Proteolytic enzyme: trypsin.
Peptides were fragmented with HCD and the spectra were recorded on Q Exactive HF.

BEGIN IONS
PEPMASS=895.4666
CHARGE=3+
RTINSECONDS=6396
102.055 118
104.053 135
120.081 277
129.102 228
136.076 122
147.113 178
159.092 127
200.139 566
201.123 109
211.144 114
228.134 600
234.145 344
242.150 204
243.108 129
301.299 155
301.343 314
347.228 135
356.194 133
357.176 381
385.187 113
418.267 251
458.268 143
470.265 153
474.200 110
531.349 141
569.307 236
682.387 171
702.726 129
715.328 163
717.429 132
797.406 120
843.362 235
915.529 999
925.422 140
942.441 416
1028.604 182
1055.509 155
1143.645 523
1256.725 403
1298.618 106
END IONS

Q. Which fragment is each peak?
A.
| m/z | ion |
|---|---|
| 147.113 | y1 +K |
| 234.145 | y2 +S |
| 347.228 | y3 +I |
| 418.267 | y4 +A |
| 531.349 | y5 +L |
| 717.429 | y6 +W |
| 915.529 | y8 +PT |
| 458.268 | y8++ |
| 1028.604 | y9 +L |
| 1143.645 | y10 +D |
| 1256.725 | y11 +L |
| 228.134 | b2 +NL |
| 357.176 | b3 +E |
| 470.265 | b4 +L |
| 942.441 | b8 |
| 129.102 | y1-H2O |
| 201.123 | y4-NH3++ |
| 925.422 | b8-NH3 |
| 200.139 | a2 |
| 211.144 | int(LP) |
| 242.150 | int(LQ) |
| 243.108 | int(QN) |
| 356.194 | int(LQN) |
| 385.187 | int(PTW) |
| 474.200 | int(NMLD) |
| 569.307 | int(PTWLA) |
| 102.055 | E immonium |
| 104.053 | M immonium |
| 159.092 | W immonium |

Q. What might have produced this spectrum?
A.
1. NLELDEEVLQNMLDLPTWLAISK	firm

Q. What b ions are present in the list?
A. b2, b3, b4 and b8.

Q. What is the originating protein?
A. Bridge-like lipid transfer protein family member 3B (Bltp3b, A2RSJ4), residues 38 to 60.

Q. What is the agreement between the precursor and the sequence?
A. The error is 0.0 ppm relative to the theoretical m/z of 895.4666.